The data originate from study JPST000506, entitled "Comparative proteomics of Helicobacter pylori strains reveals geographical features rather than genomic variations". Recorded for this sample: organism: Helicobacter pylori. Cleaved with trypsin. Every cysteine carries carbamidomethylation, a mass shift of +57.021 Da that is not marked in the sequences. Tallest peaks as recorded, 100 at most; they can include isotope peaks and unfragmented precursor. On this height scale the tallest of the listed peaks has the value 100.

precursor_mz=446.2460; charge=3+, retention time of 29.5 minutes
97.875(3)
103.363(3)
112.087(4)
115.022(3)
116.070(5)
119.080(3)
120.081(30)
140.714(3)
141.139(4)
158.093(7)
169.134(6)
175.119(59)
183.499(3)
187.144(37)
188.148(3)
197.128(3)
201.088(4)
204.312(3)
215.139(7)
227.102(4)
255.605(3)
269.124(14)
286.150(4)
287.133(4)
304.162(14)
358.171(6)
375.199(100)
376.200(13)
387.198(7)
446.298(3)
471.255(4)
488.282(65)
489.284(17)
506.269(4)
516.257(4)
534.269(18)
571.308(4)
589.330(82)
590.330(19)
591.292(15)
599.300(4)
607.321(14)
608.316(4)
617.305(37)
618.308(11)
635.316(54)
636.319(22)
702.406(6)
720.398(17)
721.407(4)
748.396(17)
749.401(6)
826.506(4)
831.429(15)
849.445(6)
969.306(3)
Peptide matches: {"ERTFTLTLAER": "99%"}
Molecular formula: C58H97N17O19
Calculated monoisotopic mass: 1335.7147 Da
Matched intensity: 88%
Cleavages seen: 9 of 10
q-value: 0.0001
Precursor neutral mass: 1335.716 Da
Marked peaks:
112.087	immonium R-NH3
120.081	immonium F
158.093	y1-NH3
175.119	y1
187.144	int TL-CO
188.148	int TL-CO isotope
197.128	int TL-H2O
201.088	int AE
215.139	int TL
269.124	b2-NH3
286.150	b2
287.133	y2-NH3
304.162	y2
358.171	y3-NH3
375.199	y3
376.200	y3 isotope
387.198	b3
471.255	y4-NH3
488.282	y4
489.284	y4 isotope
506.269	a4
516.257	b4-H2O
534.269	b4
589.330	y5
590.330	y5 isotope
607.321	a5
617.305	b5-H2O
618.308	b5-H2O isotope
635.316	b5
636.319	b5 isotope
702.406	y6
748.396	b6
749.401	b6 isotope
831.429	b7-H2O
849.445	b7